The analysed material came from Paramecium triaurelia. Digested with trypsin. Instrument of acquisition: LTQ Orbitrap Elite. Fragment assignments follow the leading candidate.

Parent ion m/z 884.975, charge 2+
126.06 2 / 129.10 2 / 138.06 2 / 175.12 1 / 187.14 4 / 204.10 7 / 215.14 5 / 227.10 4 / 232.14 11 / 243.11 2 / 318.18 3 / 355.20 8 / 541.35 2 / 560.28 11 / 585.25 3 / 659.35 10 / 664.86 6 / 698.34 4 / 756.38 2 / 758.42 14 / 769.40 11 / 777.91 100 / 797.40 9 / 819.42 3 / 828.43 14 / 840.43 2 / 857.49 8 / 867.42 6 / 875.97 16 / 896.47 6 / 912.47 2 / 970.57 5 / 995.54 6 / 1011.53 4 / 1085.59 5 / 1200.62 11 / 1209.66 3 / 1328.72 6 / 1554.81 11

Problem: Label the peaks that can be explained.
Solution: 318.18 [y3] | 560.28 [y5] | 659.35 [y6] | 758.42 [y7] | 857.49 [y8] | 970.57 [y9] | 1085.59 [y10] | 1200.62 [y11] | 1328.72 [y12] | 664.86 [y12++] | 1554.81 [y14] | 777.91 [y14++] | 828.43 [y15++] | 215.14 [b2] | 912.47 [b8] | 1011.53 [b9] | 1209.66 [b11] | 129.10 [y1-H2O] | 769.40 [y14-NH3++] | 187.14 [a2] | 875.97 [precursor-H2O++] | 227.10 [internal-PE] | 243.11 [internal-NQ] | 355.20 [internal-PEK] | 585.25 [internal-PEKDD] | 698.34 [internal-PEKDDL]

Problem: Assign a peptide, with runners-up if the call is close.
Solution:
1. ITPEKDDLVVVNQNGK (confident, 99%)